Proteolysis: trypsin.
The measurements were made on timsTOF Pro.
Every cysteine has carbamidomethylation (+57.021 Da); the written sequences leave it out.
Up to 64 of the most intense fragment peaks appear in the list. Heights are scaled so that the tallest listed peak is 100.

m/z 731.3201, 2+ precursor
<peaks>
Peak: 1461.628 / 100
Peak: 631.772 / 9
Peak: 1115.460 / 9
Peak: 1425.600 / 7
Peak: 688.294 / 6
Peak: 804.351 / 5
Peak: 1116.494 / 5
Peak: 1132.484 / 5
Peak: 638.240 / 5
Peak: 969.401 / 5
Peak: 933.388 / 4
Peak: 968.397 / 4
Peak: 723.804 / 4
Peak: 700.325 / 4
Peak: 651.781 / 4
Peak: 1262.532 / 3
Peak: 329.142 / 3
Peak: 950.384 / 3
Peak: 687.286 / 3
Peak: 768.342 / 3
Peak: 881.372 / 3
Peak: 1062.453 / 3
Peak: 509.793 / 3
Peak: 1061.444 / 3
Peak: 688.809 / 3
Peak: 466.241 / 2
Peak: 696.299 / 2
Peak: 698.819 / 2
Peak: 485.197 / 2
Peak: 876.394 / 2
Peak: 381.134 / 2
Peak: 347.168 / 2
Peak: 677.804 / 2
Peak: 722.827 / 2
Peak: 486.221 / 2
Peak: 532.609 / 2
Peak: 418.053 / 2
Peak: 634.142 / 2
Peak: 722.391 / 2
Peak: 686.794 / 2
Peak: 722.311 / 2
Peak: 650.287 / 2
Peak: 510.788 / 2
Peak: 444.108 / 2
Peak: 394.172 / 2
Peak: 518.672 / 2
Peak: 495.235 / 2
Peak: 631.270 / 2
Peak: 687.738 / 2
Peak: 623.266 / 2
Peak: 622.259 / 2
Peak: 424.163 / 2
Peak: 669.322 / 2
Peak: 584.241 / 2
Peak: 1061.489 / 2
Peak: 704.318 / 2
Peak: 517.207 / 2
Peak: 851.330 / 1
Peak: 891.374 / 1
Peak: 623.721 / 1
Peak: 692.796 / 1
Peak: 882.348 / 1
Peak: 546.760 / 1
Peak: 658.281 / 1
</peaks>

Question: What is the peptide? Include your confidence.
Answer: AQFFSDKDECSK, probability 99%

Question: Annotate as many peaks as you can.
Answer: 1461.628 (prec), 631.772 (y10++), 1115.460 (y9), 638.240 (y5), 969.401 (y8 isotope), 968.397 (y8), 1262.532 (y10), 950.384 (y8-H2O), 687.286 (y11-NH3++), 881.372 (y7), 696.299 (b6), 347.168 (b3), 686.794 (y11-H2O++), 722.311 (prec-H2O++), 394.172 (y3), 623.266 (y10-NH3++)

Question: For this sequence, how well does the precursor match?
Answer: The deviation from the calculated m/z of 731.3194 is +1.0 ppm.

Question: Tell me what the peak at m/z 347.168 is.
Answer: The peak at m/z 347.168 comes from b3, that is, the first 3 residues (AQF), charge 1+.

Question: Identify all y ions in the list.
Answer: y3, y5, y7, y8, y9 and y10.